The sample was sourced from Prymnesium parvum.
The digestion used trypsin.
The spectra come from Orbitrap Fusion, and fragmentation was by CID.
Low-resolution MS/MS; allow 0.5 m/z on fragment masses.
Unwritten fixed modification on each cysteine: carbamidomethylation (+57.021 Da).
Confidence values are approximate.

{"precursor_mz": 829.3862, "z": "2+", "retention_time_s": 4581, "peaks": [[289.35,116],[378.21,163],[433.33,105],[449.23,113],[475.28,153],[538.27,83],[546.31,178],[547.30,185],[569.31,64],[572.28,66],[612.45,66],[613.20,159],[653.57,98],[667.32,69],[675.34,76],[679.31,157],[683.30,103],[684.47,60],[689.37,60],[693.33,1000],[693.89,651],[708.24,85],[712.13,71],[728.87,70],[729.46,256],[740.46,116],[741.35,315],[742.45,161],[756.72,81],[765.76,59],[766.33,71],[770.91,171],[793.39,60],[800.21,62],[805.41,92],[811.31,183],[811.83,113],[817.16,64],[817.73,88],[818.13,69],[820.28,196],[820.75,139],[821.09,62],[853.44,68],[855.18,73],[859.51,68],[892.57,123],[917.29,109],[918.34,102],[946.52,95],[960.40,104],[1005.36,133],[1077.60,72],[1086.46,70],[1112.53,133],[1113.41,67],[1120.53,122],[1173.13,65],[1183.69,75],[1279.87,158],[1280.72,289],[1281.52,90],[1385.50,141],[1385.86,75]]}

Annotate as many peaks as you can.
y2 = 289.35, b5-H2O = 449.23, y3 = 475.28, b6 = 538.27, y4 = 546.31, y12++ = 693.33, y13++ = 728.87, b8 = 766.33, y6 = 805.41, precursor-H2O++ = 820.28, b9 = 853.44, y7 = 892.57, y8 = 1005.36, b11 = 1112.53, b11 isotope = 1113.41, y9 = 1120.53, b12 = 1183.69, y12 = 1385.50

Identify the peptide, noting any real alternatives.
1. SNAPPADISCVAWNR - 0.99